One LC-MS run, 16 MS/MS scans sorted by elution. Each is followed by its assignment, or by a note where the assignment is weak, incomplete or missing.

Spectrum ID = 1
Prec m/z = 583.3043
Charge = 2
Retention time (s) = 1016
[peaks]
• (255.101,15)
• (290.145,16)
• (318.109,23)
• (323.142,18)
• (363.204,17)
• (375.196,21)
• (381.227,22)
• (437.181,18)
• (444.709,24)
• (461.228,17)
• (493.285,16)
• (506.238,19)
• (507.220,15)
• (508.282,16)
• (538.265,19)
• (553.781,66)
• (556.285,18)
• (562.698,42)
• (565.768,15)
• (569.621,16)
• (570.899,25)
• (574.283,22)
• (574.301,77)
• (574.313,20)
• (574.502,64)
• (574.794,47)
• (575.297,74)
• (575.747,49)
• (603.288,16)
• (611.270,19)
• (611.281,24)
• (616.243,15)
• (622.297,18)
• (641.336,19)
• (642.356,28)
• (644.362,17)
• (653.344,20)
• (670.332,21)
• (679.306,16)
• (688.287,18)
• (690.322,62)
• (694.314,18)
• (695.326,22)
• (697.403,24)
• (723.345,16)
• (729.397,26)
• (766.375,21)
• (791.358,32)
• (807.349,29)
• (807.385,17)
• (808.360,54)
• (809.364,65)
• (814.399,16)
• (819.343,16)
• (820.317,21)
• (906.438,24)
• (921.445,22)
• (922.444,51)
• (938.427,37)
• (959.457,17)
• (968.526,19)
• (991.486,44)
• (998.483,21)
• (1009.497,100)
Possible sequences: {"RPTSLSSFDR": "75%", "another sequence or form": "25%"}
Fragment ions: 290.145 y2, 611.281 y5, 1009.497 y9, 642.356 b6, 729.397 b7, 991.486 b9, 506.238 y4-H2O, 507.220 y4-NH3, 574.301 precursor-H2O^2+, 574.794 precursor-NH3^2+

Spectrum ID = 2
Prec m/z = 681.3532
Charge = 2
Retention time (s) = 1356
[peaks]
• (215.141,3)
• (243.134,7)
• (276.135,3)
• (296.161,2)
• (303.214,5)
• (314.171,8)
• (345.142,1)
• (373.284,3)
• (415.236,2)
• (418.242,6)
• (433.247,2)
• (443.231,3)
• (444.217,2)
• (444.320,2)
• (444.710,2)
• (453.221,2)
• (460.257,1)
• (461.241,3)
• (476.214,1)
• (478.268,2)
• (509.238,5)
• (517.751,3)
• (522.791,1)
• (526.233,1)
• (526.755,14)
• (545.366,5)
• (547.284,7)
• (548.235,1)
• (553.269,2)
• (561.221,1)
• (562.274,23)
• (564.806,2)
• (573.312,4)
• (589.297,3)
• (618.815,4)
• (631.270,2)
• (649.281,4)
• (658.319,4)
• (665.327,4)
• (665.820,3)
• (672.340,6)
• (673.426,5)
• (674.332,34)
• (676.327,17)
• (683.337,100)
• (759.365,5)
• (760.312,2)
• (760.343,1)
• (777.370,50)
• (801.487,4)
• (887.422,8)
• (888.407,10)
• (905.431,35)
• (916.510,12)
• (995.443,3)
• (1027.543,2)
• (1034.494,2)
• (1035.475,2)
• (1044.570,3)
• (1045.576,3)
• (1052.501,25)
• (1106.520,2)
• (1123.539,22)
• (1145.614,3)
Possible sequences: {"SETQEQQSAILK": "55%", "another sequence or form": "45%"}
Fragment ions: 373.284 y3, 444.320 y4, 916.510 y8, 1044.570 y9, 522.791 y9^2+, 1145.614 y10, 573.312 y10^2+, 1027.543 y9-NH3, 564.806 y10-NH3^2+, 672.340 precursor-H2O^2+, 1045.576 y9 iso1

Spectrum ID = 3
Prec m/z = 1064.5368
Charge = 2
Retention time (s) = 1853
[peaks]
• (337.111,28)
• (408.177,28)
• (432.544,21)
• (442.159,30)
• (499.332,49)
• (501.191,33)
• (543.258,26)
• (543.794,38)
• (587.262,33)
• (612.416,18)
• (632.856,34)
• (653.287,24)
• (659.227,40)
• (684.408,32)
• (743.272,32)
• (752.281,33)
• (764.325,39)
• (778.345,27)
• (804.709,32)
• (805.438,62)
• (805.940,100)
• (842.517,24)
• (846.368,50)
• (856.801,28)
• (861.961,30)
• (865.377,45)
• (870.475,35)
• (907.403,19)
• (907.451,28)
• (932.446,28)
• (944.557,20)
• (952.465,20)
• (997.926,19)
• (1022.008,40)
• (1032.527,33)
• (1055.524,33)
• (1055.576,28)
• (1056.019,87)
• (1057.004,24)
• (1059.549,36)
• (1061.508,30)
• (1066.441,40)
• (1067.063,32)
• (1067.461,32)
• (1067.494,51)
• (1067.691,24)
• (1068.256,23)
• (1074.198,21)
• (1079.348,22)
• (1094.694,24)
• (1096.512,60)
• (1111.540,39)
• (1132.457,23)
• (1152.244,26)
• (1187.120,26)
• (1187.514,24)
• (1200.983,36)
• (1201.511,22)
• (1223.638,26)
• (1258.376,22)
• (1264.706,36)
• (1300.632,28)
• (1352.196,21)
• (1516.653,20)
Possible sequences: unidentified

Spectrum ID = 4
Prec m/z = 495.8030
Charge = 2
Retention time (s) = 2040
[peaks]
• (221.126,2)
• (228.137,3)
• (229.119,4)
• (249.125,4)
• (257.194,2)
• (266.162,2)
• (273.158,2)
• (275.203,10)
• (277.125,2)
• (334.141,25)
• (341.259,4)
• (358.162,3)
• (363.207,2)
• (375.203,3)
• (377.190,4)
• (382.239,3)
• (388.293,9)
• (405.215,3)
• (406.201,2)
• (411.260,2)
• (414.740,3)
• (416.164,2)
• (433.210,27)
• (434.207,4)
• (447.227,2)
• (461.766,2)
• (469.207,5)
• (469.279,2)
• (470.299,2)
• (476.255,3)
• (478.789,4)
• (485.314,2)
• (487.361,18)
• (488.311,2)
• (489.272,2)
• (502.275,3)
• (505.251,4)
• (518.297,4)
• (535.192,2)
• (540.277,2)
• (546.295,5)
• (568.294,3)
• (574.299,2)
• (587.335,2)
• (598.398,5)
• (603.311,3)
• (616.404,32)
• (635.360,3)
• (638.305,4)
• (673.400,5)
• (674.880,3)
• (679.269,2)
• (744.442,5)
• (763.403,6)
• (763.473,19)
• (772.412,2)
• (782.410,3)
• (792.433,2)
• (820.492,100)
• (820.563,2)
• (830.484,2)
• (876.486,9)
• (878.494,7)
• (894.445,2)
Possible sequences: {"GIGFEVIKK": "85%", "GLGFEVIKK": "10%"}
Leucine and isoleucine cannot be told apart here.
Fragment ions, assuming the first: 275.203 y2, 388.293 y3, 487.361 y4, 616.404 y5, 763.473 y6, 382.239 y6^2+, 820.492 y7, 228.137 b3, 375.203 b4, 603.311 b6, 598.398 y5-H2O, 229.119 int(EV), 334.141 int(GFE), 433.210 int(GFEV), 447.227 int(IGFE), 470.299 int(EVIK), 489.272 int(FEVI)

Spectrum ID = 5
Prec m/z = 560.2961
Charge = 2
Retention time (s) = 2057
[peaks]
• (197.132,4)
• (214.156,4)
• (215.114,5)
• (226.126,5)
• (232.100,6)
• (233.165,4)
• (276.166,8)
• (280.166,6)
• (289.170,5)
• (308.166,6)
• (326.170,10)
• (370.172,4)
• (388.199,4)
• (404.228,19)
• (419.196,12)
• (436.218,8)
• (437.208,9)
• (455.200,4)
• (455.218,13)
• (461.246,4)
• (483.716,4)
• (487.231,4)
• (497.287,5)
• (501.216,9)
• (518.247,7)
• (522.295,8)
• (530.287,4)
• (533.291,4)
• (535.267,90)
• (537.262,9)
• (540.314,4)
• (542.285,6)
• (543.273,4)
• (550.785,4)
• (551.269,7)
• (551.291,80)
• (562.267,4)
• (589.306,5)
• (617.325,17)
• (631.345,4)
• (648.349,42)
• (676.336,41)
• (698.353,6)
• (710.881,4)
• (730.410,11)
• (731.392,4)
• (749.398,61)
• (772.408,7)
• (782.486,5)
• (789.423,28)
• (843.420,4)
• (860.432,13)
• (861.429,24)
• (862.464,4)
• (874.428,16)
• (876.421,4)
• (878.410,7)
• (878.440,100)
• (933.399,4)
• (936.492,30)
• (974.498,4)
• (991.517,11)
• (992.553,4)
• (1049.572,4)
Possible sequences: {"QLETLMQTR": "99%"}
Fragment ions: 276.166 y2, 404.228 y3, 535.267 y4, 648.349 y5, 749.398 y6, 878.440 y7, 991.517 y8, 518.247 y4-NH3, 731.392 y6-H2O, 860.432 y7-H2O, 974.498 y8-NH3, 455.218 b4-NH3, 698.353 b6-H2O, 214.156 a2, 551.291 precursor-H2O^2+

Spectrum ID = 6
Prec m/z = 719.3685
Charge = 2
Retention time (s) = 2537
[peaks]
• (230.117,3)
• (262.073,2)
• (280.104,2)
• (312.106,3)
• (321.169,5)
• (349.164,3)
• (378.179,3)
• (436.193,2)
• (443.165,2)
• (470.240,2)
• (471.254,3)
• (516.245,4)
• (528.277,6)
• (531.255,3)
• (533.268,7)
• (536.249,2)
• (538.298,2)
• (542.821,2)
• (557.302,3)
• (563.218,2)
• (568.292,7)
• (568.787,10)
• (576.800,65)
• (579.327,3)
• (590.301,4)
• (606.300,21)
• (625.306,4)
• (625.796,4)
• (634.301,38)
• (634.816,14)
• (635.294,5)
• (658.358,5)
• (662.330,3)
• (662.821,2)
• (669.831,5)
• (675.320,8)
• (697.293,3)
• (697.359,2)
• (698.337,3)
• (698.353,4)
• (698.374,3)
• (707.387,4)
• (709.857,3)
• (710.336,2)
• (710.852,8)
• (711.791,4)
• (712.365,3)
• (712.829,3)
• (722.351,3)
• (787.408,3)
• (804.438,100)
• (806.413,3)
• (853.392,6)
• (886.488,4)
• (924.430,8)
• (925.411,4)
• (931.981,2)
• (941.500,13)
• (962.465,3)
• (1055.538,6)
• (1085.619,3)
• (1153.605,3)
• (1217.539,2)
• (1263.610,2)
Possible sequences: none found

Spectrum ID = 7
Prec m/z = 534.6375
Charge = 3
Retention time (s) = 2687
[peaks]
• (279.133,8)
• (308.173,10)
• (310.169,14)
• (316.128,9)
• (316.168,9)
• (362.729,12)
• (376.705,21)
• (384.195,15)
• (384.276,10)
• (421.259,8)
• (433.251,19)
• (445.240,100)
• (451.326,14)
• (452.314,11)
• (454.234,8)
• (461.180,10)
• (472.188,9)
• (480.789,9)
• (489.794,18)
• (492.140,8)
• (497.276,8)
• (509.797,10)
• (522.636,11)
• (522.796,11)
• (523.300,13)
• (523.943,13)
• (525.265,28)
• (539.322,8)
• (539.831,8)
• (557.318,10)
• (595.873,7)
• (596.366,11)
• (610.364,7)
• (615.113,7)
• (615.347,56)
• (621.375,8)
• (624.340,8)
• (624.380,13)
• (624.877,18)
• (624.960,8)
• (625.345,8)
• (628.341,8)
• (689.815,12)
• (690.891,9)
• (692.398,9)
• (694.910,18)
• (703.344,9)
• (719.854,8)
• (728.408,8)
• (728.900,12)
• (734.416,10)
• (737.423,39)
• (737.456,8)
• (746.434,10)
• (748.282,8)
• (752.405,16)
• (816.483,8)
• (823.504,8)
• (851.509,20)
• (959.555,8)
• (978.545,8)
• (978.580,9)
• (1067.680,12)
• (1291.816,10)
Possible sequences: none found

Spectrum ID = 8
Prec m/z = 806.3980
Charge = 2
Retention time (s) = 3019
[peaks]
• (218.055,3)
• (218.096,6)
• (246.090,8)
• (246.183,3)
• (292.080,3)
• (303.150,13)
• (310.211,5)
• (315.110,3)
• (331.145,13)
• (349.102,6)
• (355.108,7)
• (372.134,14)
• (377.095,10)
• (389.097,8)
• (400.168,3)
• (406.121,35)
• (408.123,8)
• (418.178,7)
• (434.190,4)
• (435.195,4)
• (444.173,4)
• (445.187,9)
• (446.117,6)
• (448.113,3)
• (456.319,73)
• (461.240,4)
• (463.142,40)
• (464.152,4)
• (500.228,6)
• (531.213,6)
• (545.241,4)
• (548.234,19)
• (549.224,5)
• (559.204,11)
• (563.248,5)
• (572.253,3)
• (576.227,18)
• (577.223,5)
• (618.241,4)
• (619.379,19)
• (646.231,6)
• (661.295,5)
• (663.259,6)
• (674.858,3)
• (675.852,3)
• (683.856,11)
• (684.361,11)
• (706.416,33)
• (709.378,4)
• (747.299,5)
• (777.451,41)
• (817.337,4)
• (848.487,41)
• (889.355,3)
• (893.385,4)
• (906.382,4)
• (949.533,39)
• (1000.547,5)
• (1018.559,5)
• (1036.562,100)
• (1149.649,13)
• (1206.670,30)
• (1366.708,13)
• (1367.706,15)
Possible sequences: not identified

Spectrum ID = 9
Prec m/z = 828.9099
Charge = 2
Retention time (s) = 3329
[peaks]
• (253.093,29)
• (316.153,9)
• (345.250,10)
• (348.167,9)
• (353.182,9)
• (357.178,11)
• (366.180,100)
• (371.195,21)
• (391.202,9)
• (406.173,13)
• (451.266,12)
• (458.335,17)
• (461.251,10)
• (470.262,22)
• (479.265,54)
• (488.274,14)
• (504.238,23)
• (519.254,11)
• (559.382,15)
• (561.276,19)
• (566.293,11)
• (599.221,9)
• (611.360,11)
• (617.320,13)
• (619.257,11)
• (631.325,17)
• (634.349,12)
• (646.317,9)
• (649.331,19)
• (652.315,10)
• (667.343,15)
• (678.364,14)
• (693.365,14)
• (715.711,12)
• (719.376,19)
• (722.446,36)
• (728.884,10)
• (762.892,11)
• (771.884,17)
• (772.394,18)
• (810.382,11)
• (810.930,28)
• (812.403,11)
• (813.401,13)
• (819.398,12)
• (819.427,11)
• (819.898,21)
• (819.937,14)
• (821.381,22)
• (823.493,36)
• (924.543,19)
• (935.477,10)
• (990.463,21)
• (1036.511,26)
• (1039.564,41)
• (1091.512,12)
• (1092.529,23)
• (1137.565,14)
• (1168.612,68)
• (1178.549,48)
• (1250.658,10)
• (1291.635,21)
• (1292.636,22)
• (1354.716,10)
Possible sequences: {"DHLLSTYPSYFSAR": "90%"}
Fragment ions: 990.463 y8, 1091.512 y9, 1178.549 y10, 1291.635 y11, 646.317 y11^2+, 253.093 b2, 366.180 b3, 479.265 b4, 566.293 b5, 667.343 b6, 810.382 y7-NH3, 762.892 y13-NH3^2+, 348.167 b3-H2O, 461.251 b4-H2O, 649.331 b6-H2O, 812.403 b7-H2O, 451.266 a4, 819.898 precursor-H2O^2+, 1292.636 y11 iso1
Probably mixed in: GGYQITTNFLGTNNR (2+), giving 406.173 b4, 519.254 b5, 561.276 y5, 1036.511 y9, 1137.565 y10

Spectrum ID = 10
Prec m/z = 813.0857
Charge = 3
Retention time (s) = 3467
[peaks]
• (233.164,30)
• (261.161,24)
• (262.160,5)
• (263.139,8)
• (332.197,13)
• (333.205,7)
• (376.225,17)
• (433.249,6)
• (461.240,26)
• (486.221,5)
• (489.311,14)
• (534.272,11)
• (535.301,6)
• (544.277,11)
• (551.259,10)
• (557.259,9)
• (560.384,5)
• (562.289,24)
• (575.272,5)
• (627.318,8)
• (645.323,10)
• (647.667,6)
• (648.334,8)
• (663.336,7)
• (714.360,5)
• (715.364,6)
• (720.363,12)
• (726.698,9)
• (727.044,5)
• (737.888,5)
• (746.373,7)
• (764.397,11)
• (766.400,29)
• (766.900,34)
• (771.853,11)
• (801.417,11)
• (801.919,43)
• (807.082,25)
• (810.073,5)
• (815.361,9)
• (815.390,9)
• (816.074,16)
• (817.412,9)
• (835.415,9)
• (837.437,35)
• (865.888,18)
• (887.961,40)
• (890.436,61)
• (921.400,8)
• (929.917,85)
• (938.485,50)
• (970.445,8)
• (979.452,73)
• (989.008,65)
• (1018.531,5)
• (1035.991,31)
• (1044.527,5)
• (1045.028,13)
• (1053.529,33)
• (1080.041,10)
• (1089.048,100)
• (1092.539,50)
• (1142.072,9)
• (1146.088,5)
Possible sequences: no reliable match

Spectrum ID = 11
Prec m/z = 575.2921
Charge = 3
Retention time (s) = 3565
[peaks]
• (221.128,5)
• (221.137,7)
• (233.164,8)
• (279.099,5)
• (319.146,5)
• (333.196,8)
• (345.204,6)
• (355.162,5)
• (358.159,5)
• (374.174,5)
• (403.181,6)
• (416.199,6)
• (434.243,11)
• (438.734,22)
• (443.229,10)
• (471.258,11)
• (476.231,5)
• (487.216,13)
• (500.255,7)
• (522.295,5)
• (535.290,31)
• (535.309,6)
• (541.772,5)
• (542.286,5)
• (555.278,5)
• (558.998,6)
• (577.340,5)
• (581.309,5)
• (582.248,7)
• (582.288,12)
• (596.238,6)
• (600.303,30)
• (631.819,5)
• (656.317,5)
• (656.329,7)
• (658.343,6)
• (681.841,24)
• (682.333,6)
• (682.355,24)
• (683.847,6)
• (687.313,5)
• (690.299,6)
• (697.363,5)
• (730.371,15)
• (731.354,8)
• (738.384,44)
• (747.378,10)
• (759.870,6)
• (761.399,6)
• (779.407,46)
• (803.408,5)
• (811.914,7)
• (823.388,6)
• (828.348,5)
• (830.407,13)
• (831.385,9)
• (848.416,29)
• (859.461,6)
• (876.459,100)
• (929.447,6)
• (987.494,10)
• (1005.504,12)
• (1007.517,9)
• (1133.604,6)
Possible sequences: {"TFLNDQEPPFTTWK": "90%"}
Fragment ions: 333.196 y2, 434.243 y3, 535.290 y4, 682.355 y5, 779.407 y6, 876.459 y7, 438.734 y7^2+, 1005.504 y8, 761.399 y6-H2O, 987.494 y8-H2O, 221.128 a2, 355.162 int(QEP), 443.229 int(PPFT)

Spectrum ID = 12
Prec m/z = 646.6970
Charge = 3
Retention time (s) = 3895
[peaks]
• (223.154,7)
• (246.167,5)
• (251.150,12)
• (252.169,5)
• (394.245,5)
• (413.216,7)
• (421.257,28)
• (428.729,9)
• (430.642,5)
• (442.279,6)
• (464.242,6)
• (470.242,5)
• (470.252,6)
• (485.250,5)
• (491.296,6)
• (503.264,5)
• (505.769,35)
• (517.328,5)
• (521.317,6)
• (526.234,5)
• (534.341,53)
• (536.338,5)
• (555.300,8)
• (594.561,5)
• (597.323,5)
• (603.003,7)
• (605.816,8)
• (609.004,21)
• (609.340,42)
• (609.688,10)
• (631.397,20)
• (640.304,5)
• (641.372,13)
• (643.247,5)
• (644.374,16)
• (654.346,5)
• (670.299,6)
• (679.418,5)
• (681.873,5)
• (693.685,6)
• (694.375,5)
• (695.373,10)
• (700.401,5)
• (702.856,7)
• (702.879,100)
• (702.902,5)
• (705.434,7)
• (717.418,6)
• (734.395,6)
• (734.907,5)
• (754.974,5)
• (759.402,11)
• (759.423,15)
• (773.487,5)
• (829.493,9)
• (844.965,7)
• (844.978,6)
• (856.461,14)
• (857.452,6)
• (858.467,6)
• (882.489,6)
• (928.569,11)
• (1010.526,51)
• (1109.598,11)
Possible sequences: no reliable match

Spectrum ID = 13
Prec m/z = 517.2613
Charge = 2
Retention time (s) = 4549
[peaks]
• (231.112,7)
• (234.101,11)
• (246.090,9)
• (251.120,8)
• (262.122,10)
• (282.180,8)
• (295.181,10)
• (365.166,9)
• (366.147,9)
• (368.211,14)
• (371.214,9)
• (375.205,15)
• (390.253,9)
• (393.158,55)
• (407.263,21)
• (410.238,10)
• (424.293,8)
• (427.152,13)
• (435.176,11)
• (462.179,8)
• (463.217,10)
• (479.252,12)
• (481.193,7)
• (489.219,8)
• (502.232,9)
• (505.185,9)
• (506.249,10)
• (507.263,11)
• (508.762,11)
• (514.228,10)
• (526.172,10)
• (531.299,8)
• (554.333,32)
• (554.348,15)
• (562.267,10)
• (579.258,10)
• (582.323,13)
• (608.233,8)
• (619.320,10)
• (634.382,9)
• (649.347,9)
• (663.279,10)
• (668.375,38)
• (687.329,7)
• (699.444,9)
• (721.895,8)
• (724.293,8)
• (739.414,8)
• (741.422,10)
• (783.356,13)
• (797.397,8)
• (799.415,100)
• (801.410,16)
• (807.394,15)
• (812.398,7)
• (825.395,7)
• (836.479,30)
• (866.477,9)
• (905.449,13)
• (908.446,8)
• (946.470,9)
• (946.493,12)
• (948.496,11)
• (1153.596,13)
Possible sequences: {"SFMNFIFK": "90%"}
Fragment ions: 407.263 y3, 554.333 y4, 668.375 y5, 799.415 y6, 946.493 y7, 366.147 b3, 462.179 b4-H2O, 393.158 int(FMN)

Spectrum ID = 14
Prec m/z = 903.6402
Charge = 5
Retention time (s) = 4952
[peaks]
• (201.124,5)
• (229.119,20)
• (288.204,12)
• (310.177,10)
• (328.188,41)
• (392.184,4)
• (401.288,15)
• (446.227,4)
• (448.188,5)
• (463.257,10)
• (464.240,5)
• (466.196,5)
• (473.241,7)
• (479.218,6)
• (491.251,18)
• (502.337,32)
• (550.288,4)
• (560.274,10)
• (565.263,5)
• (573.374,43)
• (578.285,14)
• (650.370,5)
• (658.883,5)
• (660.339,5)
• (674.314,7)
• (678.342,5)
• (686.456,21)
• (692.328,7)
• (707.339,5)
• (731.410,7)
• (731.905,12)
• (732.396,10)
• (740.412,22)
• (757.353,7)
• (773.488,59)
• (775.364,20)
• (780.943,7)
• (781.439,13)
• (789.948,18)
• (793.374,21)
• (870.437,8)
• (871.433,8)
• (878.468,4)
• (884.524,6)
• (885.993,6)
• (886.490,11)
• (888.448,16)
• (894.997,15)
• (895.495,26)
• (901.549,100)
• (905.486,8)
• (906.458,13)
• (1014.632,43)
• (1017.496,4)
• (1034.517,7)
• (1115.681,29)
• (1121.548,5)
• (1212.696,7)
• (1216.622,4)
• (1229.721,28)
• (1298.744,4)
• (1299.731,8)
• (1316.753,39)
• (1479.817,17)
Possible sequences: no peptide assigned
A peptide near this m/z would explain some peaks: EVVYSNTIQSLATIIR (2+), giving 229.119 b2, 288.204 y2, 328.188 b3, 401.288 y3, 491.251 b4, 502.337 y4, 573.374 y5, 578.285 b5, 686.456 y6, 692.328 b6, 773.488 y7, 793.374 b7, 901.549 y8, 906.458 b8, 1014.632 y9, 1034.517 b9, 1115.681 y10, 1121.548 b10, 1229.721 y11, 1316.753 y12, 1479.817 y13

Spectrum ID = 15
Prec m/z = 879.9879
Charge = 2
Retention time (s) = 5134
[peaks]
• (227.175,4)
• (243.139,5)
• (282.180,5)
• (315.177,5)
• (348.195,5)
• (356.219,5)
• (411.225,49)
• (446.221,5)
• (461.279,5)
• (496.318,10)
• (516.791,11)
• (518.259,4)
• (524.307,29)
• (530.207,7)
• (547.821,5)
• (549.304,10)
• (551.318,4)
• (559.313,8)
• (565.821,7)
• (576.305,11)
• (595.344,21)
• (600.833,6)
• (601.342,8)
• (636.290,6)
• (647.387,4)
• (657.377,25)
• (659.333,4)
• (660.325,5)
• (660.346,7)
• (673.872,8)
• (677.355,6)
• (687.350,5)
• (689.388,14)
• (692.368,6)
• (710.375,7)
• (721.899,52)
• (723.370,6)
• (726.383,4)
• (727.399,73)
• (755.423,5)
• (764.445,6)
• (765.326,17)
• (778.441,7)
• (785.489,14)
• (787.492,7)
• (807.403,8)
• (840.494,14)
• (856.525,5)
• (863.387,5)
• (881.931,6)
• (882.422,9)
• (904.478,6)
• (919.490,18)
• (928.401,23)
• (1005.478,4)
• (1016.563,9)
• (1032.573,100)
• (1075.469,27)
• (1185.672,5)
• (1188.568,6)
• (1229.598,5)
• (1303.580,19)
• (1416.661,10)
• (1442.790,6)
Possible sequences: not identified

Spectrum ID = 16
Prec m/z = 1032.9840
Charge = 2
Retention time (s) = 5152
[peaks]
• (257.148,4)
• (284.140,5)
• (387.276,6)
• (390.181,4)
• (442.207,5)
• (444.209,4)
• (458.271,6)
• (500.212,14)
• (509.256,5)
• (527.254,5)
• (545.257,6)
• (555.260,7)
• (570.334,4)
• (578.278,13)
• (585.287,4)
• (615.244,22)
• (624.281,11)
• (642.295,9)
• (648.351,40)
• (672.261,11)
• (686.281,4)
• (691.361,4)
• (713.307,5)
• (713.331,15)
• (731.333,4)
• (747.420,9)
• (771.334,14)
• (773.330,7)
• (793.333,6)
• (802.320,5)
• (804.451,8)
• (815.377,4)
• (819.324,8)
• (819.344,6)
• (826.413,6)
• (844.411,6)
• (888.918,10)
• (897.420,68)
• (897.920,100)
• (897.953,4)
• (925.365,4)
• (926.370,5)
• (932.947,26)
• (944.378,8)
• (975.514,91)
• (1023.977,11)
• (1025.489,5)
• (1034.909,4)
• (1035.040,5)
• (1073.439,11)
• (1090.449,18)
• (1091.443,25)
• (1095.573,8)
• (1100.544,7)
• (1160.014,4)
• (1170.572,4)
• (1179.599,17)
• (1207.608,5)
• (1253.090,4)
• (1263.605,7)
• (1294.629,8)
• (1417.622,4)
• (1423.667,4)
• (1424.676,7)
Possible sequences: unknown

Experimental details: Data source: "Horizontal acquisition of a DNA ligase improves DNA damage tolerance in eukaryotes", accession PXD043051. Organism of origin: Adineta vaga. Protease: trypsin. Source instrument: timsTOF Pro.